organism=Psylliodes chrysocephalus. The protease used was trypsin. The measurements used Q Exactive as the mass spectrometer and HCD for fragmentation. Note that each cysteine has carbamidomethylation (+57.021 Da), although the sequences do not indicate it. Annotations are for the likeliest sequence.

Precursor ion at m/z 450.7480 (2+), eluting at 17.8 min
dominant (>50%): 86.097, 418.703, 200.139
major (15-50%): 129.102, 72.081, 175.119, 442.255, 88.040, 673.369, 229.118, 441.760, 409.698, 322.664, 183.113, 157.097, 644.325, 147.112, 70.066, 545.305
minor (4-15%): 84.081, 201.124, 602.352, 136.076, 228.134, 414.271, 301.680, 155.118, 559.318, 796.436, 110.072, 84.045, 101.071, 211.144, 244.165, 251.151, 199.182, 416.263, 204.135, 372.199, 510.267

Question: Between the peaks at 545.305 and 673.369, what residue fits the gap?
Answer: For a gap of 128.064, the match is glutamine (Q), with residue mass 128.059.

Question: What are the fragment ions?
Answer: 84.045 imm E-H2O; 86.097 imm L/I; 101.071 imm Q; 175.119 y1; 200.139 a2; 228.134 b2; 416.263 y3; 545.305 y4; 673.369 y5

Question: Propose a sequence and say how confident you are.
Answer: NLQEQIR - 95%